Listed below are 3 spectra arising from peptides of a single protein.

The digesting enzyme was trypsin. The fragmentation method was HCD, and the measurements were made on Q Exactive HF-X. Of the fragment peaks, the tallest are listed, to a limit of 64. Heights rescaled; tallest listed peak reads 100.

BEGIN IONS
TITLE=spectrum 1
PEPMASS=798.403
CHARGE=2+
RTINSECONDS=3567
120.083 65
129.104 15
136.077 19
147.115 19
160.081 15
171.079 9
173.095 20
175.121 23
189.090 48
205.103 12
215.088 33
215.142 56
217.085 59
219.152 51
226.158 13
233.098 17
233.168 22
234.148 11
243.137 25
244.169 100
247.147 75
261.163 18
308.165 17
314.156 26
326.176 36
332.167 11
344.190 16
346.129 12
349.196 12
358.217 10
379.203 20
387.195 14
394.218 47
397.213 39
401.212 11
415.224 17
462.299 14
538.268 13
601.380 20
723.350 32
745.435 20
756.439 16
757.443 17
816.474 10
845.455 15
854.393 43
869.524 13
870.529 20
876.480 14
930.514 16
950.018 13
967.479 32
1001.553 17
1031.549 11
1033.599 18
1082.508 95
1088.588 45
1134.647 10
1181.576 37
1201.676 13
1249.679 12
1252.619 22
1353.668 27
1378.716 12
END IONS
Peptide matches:
1. EITAVDLMNATFDR (0.99)
Explained peaks:
175.12: y1
538.27: y4
723.35: y6
854.39: y7
967.48: y8
1082.51: y9
1181.58: y10
1252.62: y11
1353.67: y12
243.14: b2
344.19: b3
415.22: b4
326.18: b3-H2O
397.21: b4-H2O
215.14: a2
387.20: int(TAVD)
120.08: immonium F
Likely co-fragmented peptide: FVFLSANAGSPFIPK [z=2] - y1 147.12, y2 244.17, b2 247.15, b3 394.22, y5 601.38, y7 745.44, y8 816.47, y9 930.51, y10 1001.55, y11 1088.59, y12 1201.68

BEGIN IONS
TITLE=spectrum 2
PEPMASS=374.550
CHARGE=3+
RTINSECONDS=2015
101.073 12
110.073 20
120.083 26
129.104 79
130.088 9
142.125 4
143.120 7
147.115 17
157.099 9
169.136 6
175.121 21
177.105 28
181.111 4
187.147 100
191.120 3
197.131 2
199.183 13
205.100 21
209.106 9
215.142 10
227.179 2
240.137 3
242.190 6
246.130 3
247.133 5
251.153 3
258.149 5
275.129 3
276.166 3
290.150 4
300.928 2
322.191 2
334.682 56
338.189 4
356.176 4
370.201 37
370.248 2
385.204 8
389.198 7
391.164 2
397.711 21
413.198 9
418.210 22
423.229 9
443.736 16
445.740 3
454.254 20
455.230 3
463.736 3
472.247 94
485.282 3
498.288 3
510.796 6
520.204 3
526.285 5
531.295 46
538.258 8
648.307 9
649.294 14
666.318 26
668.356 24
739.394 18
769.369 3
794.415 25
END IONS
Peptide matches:
1. TLIKQDFEK (0.99)
Explained peaks:
147.12: y1
423.23: y3
538.26: y4
666.32: y5
794.42: y6
397.71: y6++
454.25: y7++
510.80: y8++
215.14: b2
129.10: y1-H2O
130.09: y1-NH3
258.15: y2-H2O
648.31: y5-H2O
649.29: y5-NH3
389.20: y6-NH3++
445.74: y7-NH3++
197.13: b2-H2O
187.15: a2
370.25: int(IKQ)
391.16: int(QDF)
485.28: int(IKQD)
101.07: immonium Q
120.08: immonium F

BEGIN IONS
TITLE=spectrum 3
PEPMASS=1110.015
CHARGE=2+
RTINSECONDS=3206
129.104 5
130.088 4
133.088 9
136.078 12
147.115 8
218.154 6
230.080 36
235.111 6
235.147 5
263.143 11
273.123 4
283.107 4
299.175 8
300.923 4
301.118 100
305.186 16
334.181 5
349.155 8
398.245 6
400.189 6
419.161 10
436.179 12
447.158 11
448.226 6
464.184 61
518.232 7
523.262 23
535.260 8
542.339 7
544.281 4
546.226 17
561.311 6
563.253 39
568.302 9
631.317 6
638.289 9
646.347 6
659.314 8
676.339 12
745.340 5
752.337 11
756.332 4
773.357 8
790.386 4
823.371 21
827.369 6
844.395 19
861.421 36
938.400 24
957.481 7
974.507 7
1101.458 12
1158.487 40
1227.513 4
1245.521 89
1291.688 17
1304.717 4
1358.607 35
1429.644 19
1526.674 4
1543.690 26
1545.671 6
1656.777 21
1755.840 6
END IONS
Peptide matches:
1. DNAYVLNAISGYDANDSMSAK (0.99)
Explained peaks:
147.12: y1
218.15: y2
305.19: y3
523.26: y5
638.29: y6
752.34: y7
823.37: y8
938.40: y9
1101.46: y10
1158.49: y11
1245.52: y12
1358.61: y13
1429.64: y14
1543.69: y15
1656.78: y16
1755.84: y17
230.08: b2
301.12: b3
464.18: b4
563.25: b5
676.34: b6
790.39: b7
861.42: b8
974.51: b9
129.10: y1-H2O
130.09: y1-NH3
1227.51: y12-H2O
1526.67: y15-NH3
283.11: b3-H2O
447.16: b4-NH3
546.23: b5-NH3
659.31: b6-NH3
773.36: b7-NH3
844.40: b8-NH3
957.48: b9-NH3
273.12: a3
535.26: a5
235.11: int(AY)
235.15: int(YV-CO)
263.14: int(YV)
299.18: int(LNA)
334.18: int(AYV)
349.16: int(NAY)
398.25: int(VLNA)
448.23: int(NAYV)
136.08: immonium Y

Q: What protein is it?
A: Glutamyl-tRNA(Gln) amidotransferase subunit A (gatA, A0A5F0MIG2, Carnobacterium divergens).

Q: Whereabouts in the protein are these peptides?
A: EITAVDLMNATFDR (19-32), DNAYVLNAISGYDANDSMSAK (220-240), TLIKQDFEK (381-389).

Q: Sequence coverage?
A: 9% of the sequence (44 out of 483 residues).